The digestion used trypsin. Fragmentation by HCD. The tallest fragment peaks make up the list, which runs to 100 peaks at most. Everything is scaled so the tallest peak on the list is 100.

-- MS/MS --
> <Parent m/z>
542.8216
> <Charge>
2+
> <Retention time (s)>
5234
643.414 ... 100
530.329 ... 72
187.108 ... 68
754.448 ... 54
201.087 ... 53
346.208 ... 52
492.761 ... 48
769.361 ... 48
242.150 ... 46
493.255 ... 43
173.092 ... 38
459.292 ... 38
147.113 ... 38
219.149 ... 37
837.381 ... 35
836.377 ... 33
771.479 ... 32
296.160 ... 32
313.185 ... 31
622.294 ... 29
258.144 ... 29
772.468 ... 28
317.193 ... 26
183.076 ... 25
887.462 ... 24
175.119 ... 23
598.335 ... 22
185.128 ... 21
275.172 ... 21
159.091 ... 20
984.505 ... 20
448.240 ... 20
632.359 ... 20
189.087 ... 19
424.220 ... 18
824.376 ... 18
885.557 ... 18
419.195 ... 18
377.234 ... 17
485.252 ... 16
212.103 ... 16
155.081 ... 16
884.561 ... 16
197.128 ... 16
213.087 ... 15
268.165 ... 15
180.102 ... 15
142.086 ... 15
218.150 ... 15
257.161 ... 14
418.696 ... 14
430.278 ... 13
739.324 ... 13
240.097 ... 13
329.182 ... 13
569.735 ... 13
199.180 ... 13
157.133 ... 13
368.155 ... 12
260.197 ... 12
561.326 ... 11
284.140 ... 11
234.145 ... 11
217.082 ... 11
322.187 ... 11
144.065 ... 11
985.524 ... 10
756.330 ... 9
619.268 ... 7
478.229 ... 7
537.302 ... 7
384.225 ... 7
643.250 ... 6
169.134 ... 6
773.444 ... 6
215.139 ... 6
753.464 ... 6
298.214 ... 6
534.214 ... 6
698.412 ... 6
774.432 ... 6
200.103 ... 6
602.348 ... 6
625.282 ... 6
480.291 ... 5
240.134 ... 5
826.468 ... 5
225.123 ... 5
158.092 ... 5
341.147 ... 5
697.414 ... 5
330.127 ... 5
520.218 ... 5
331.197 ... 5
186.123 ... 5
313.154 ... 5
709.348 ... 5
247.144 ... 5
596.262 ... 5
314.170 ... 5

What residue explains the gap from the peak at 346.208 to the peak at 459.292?
gap=113.084; residue=leucine or isoleucine (L/I); residue mass=113.084

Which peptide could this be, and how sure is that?
EALQLALAQK
Conf.: high, 99%
Not ruled out: none

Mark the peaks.
y6 (643.414); y5 (530.329); y7-NH3 (754.448); b2 (201.087); y3 (346.208); a2 (173.092); y4 (459.292); y1 (147.113); y7 (771.479); b3-H2O (296.160); internal ALQ (313.185); y2-NH3 (258.144); b2-H2O (183.076); y2 (275.172); b4-H2O (424.220); y8 iso1 (885.557); y8 (884.561); y2-H2O (257.161); y3-NH3 (329.182); b5-H2O (537.302); internal ALAQ (384.225); internal LAL (298.214); b3 (314.170)